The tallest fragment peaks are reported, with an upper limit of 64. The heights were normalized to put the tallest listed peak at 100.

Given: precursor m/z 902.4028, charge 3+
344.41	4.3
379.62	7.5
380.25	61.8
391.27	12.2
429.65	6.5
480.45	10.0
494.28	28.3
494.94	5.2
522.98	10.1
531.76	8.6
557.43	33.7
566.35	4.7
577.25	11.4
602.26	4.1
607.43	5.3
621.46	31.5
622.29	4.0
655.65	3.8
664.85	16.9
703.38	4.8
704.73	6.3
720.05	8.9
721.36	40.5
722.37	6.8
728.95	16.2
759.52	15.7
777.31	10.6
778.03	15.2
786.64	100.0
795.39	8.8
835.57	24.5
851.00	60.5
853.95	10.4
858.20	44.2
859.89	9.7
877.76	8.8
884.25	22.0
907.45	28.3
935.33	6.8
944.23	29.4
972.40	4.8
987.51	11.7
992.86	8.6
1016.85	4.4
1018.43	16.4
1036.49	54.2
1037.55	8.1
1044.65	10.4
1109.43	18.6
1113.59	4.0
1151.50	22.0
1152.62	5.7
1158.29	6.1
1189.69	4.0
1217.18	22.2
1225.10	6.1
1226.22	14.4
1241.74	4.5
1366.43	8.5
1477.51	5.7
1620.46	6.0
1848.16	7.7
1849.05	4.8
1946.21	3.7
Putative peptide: (+229.16)-K(+229.16)GDVEGS(+79.97)QSQDEGEGSGESER - 0.95
Precursor error: -0.0 ppm | Cleavages seen: 10 of 20 | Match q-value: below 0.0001 | Neutral mass: 2704.187 Da
Annotation:
786.64,b11-98^2+
380.25,b3^2+
851.00,b12-98^2+
1036.49,y10
721.36,y7
557.43,b7-98^2+
621.46,b8-98^2+
944.23,b14-98^2+
494.28,b5^2+
907.45,y9
835.57,b11^2+
1217.18,b20-98^2+
1151.50,y11
1109.43,b18-98^2+
664.85,b9-98^2+
1018.43,y10-18
728.95,b10-98^2+
759.52,b3
778.03,b10^2+
391.27,y3
987.51,b5
577.25,y5
1044.65,b6
522.98,b6^2+
859.89,y16^2+
992.86,b14^2+
1366.43,y13
1037.55,y10 iso1
722.37,y7 iso1
1158.29,b18^2+
1477.51,y14-17
972.40,b15-98^2+
703.38,y7-18
1241.74,b8-98
1113.59,b7-98

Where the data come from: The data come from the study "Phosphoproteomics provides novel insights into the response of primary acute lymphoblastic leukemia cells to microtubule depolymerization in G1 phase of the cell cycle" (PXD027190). The sample comes from Homo sapiens. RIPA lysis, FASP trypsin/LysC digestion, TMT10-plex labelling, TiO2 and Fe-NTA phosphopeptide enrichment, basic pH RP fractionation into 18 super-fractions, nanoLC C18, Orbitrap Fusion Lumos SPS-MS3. Recorded for this sample: strain: ALL-5 primary acute lymphoblastic leukemia cells; material: cells (G1 phase, elutriated); health: acute lymphoblastic leukemia; medium: Iscove's Modified Dulbecco's Medium with supplements; extract: phosphopeptide enriched (TiO2 and Fe-NTA). Proteins were proteolysed with trypsin. Data were collected on Orbitrap Fusion Lumos. The fragment scans are low resolution (about ±0.5 m/z).